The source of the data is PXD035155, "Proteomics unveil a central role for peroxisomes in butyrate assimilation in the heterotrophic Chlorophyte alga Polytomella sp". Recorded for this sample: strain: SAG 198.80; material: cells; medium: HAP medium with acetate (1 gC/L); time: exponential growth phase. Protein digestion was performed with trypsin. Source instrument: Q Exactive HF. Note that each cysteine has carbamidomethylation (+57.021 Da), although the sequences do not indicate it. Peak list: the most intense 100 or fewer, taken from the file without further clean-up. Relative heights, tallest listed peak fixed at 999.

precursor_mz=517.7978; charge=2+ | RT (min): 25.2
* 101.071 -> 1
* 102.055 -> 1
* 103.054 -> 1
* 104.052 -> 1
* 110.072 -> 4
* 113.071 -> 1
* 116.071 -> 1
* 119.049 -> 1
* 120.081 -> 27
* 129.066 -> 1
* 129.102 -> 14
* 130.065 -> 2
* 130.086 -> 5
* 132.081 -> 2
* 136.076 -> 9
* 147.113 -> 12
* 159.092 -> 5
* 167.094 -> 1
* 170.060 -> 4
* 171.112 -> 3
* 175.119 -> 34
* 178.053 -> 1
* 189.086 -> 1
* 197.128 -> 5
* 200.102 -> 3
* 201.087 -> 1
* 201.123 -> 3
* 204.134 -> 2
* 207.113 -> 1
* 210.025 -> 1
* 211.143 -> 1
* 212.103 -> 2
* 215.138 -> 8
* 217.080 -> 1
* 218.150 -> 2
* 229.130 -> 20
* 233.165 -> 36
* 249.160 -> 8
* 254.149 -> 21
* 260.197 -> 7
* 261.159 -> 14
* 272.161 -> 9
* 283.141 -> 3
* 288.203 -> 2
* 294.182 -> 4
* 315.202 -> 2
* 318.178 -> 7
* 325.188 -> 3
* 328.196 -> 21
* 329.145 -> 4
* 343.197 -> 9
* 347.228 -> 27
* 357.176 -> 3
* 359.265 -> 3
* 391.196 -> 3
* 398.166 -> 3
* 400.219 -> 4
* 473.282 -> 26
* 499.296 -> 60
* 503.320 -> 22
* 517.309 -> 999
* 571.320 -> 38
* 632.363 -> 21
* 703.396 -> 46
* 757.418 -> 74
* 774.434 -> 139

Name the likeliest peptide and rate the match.
FLAAEGVSLK
Assignment confidence: firm
Runners-up: -

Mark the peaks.
102.06 = Imm-E; 120.08 = Imm-F; 129.10 = y1-18; 130.09 = y1-17; 147.11 = y1; 201.09 = internal-AE; 201.12 = internal-SL; 233.17 = a2; 260.20 = y2; 261.16 = b2; 329.15 = internal-AAEG; 343.20 = y7-18^2; 347.23 = y3; 357.18 = internal-AEGV; 503.32 = y5; 632.36 = y6; 703.40 = y7; 774.43 = y8

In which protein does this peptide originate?
Uncharacterized protein (PPAR00522_LOCUS7321, A0A7S0YDV1, Polytomella parva), residues 487 to 496.

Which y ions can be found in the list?
y1, y2, y3, y5, y6, y7 and y8.

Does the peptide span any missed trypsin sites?
No.

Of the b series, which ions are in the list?
b2.